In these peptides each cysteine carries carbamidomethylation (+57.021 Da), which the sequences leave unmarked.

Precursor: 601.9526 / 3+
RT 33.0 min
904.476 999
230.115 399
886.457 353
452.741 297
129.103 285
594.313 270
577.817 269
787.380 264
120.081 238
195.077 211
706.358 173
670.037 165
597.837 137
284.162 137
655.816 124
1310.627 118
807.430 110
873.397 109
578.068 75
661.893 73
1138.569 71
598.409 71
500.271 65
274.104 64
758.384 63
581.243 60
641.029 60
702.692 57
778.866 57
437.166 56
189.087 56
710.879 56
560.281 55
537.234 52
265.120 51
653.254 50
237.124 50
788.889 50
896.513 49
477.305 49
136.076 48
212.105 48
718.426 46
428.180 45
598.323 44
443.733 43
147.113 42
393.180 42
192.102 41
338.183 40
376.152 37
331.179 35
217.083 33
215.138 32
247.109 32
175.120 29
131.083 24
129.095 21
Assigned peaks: y1 = 147.113, y4 = 477.305, y7 = 807.430, y8 = 904.476, y8++ = 452.741, y10 = 1138.569, y12 = 1310.627, y12++ = 655.816, b2 = 230.115, b3 = 393.180, y1-H2O = 129.103, y8-H2O = 886.457, y8-H2O++ = 443.733, y14-H2O++ = 778.866, b2-H2O = 212.105, b3-NH3 = 376.152, int DT-CO = 189.087, int DT = 217.083, int YT-CO = 237.124, int YT-H2O = 247.109, int YT = 265.120, int TGD = 274.104, int PTND = 428.180, int YTGD = 437.166, imm F = 120.081, imm Y = 136.076
Candidates, best first:
1) TQYTGDSFPTNDTTKK (very high)
Mods: none
Molecular formula: C77H118N20O30
Calculated monoisotopic mass: 1802.8323 Da
Precursor error: +2.0 ppm
Explained intensity: 56%
Bond coverage: 8 of 15
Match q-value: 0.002
Neutral mass: 1802.836 Da

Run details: The proteins underwent trypsin digestion. The instrument was Q Exactive, and the fragmentation method was HCD.